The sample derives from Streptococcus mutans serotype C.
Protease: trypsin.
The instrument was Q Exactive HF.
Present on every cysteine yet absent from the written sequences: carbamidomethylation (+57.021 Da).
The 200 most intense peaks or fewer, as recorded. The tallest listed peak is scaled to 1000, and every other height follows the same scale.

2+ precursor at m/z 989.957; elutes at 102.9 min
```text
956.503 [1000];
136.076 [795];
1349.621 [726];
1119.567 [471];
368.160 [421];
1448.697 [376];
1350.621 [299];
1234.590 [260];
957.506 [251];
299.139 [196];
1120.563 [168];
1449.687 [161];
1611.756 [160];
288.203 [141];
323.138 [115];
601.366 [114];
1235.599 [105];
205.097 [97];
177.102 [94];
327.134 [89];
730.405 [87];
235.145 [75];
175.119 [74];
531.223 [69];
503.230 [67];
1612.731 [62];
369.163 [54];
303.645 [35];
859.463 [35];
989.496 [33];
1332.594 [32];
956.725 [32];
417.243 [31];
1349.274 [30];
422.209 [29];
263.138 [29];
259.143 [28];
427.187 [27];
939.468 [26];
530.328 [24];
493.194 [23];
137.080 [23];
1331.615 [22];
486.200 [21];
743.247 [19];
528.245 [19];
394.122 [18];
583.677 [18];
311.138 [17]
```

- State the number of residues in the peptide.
  16 residues long.

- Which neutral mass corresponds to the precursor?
  1977.899 Da, obtained as 2 × (m/z − 1.00728).

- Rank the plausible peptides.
  GFYYVDDYPEEALELR
Estimated confidence: almost certain

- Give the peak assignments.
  [(175.119, "y_1"), (288.203, "y_2"), (417.243, "y_3"), (530.328, "y_4"), (601.366, "y_5"), (730.405, "y_6"), (859.463, "y_7"), (956.503, "y_8"), (1119.567, "y_9"), (1234.590, "y_10"), (1349.621, "y_11"), (1448.697, "y_12"), (1611.756, "y_13"), (205.097, "b_2"), (368.160, "b_3"), (531.223, "b_4"), (939.468, "y_8-NH3"), (1331.615, "y_11-H2O"), (1332.594, "y_11-NH3"), (177.102, "a_2"), (503.230, "a_4"), (235.145, "int YV-CO"), (263.138, "int YV"), (299.139, "int YY-CO"), (311.138, "int FY"), (327.134, "int YY"), (394.122, "int DDY"), (493.194, "int YVDD"), (136.076, "Imm-Y"), (137.080, "Imm-Y 13C"), (369.163, "b_3 13C"), (957.506, "y_8 13C"), (1120.563, "y_9 13C"), (1235.599, "y_10 13C"), (1350.621, "y_11 13C")]

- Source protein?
  Major cell-surface adhesin PAc (pac, P11657), residues 1205 to 1220 (shared; other genes: 13).

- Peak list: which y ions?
  y1, y2, y3, y4, y5, y6, y7, y8, y9, y10, y11, y12 and y13.

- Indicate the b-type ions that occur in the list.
  b2, b3 and b4.